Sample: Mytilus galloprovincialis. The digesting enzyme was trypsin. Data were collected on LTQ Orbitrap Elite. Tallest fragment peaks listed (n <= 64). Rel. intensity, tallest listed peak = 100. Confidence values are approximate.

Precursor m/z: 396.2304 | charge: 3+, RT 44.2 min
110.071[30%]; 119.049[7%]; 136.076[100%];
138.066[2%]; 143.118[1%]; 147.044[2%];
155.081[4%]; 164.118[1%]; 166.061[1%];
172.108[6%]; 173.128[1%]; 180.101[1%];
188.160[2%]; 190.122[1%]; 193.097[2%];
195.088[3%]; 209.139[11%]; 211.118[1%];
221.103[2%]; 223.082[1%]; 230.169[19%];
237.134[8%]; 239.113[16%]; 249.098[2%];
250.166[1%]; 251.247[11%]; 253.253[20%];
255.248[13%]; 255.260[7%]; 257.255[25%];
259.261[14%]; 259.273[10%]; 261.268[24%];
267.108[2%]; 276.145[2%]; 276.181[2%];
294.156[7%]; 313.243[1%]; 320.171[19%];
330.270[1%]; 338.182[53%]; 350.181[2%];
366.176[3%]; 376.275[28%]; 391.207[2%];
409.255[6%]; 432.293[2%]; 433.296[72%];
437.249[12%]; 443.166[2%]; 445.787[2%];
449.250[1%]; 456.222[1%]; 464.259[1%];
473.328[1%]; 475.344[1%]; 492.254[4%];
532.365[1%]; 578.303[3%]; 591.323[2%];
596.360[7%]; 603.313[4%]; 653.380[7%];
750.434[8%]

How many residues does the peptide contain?
Number of residues: 9.

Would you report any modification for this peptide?
Yes. The peptide carries the following: a TMT 6/10/11-plex tag on K9.

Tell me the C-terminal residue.
K (lysine).

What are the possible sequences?
VTHVPGYGK[TMT6plex] (prob. 99%)

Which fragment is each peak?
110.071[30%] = imm(H); 119.049[7%] = ?; 136.076[100%] = imm(Y);
138.066[2%] = ?; 143.118[1%] = ?; 147.044[2%] = ?;
155.081[4%] = internal PG; 164.118[1%] = ?; 166.061[1%] = ?;
172.108[6%] = ?; 173.128[1%] = a_2; 180.101[1%] = ?;
188.160[2%] = ?; 190.122[1%] = ?; 193.097[2%] = ?;
195.088[3%] = ?; 209.139[11%] = internal HV-CO; 211.118[1%] = internal TH-CO;
221.103[2%] = internal TH-H2O; 223.082[1%] = ?; 230.169[19%] = cleaved tag;
237.134[8%] = internal HV; 239.113[16%] = internal TH; 249.098[2%] = ?;
250.166[1%] = ?; 251.247[11%] = ?; 253.253[20%] = ?;
255.248[13%] = ?; 255.260[7%] = ?; 257.255[25%] = ?;
259.261[14%] = ?; 259.273[10%] = ?; 261.268[24%] = ?;
267.108[2%] = ?; 276.145[2%] = ?; 276.181[2%] = ?;
294.156[7%] = ?; 313.243[1%] = ?; 320.171[19%] = b_3-H2O;
330.270[1%] = ?; 338.182[53%] = b_3; 350.181[2%] = ?;
366.176[3%] = ?; 376.275[28%] = y_1; 391.207[2%] = internal HVPG;
409.255[6%] = a_4; 432.293[2%] = ?; 433.296[72%] = y_2;
437.249[12%] = b_4; 443.166[2%] = ?; 445.787[2%] = ?;
449.250[1%] = ?; 456.222[1%] = ?; 464.259[1%] = ?;
473.328[1%] = ?; 475.344[1%] = ?; 492.254[4%] = ?;
532.365[1%] = ?; 578.303[3%] = ?; 591.323[2%] = b_6;
596.360[7%] = y_3; 603.313[4%] = ?; 653.380[7%] = y_4;
750.434[8%] = y_5

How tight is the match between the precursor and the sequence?
The m/z calculates to 396.2309, so the error is -1.3 ppm.